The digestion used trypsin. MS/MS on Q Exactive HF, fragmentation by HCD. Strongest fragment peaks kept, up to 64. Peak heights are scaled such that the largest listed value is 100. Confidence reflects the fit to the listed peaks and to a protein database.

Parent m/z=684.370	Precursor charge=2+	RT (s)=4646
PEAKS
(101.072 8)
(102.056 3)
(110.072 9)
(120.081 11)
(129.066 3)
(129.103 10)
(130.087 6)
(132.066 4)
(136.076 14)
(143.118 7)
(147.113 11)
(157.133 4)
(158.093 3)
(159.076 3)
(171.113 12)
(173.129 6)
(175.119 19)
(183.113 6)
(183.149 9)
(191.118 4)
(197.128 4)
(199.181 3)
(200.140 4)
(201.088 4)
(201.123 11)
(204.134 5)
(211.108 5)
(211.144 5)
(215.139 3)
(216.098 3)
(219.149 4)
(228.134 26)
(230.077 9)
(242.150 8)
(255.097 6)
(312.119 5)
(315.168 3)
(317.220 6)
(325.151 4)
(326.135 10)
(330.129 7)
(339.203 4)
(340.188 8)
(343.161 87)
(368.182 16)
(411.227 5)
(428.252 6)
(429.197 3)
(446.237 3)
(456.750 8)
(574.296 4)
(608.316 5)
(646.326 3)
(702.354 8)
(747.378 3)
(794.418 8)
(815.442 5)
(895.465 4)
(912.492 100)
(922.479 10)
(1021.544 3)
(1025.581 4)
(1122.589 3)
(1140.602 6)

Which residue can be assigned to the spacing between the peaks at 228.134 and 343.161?
The residue matching the gap of 115.027 is aspartate (D), residue mass 115.027.

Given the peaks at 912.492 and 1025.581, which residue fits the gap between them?
A residue mass of 113.084, that of leucine or isoleucine (L/I), matches the observed gap of 113.089.

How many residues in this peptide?
A total of 12 residues.

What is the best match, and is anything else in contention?
LNDIPIQQAAER (99%)

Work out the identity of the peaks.
175.119 → y1
446.237 → y4
574.296 → y5
702.354 → y6
815.442 → y7
912.492 → y8
456.750 → y8++
1025.581 → y9
1140.602 → y10
228.134 → b2
343.161 → b3
158.093 → y1-NH3
895.465 → y8-NH3
1122.589 → y10-H2O
211.108 → b2-NH3
325.151 → b3-H2O
326.135 → b3-NH3
200.140 → a2
315.168 → a3
183.149 → internal-IP-CO
201.088 → internal-AE
211.144 → internal-IP
230.077 → internal-ND
242.150 → internal-IQ
339.203 → internal-PIQ
101.072 → Imm-Q
102.056 → Imm-E

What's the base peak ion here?
m/z 912.492 is assigned as y8, that is, the last 8 residues (PIQQAAER), charge 1+.

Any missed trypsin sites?
None present.

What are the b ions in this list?
b2 and b3.

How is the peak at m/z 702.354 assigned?
The ion observed at m/z 702.354 is y6. It represents the last 6 residues (QQAAER), charge 1+.